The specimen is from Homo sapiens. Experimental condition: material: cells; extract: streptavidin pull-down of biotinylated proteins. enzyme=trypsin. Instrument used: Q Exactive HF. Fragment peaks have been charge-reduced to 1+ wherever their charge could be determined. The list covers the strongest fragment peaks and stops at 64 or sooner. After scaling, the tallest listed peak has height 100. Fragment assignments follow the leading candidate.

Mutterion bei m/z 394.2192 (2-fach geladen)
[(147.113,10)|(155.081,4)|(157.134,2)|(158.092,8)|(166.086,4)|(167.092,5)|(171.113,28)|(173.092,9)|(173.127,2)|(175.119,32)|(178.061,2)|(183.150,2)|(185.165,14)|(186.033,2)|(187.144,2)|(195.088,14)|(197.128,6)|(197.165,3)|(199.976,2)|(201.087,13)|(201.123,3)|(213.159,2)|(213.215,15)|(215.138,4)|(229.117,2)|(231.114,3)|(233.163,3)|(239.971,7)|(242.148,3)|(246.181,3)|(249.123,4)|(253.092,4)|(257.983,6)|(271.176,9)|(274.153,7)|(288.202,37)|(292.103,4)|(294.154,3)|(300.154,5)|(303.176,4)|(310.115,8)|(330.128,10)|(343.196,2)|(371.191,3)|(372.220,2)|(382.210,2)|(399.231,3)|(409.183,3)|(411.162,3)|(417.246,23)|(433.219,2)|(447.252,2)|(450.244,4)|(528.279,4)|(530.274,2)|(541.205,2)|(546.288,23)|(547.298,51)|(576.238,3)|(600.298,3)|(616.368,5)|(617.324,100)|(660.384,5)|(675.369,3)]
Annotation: [(175.12, "y1 +R"), (288.20, "y2 +I"), (417.25, "y3 +E"), (546.29, "y4 +E"), (617.32, "y5 +A"), (171.11, "b2 +GL"), (242.15, "b3 +A"), (371.19, "b4 +E"), (158.09, "y1-NH3"), (271.18, "y2-NH3"), (399.23, "y3-H2O"), (528.28, "y4-H2O"), (600.30, "y5-NH3"), (343.20, "a4"), (173.09, "internal-AE-CO"), (201.09, "internal-AE"), (330.13, "internal-AEE")]
Sequence: GLAEEIR (confidence 0.98)
Precursor error: +0.4 ppm
Bond coverage: 5 of 6
Source protein: Acetyl-CoA carboxylase 1 (ACACA, Q13085)
Residues: 1725-1731
Species: Homo sapiens
Peptide ends: one end was not made by the enzyme
Stretches of unproven order: G1-L2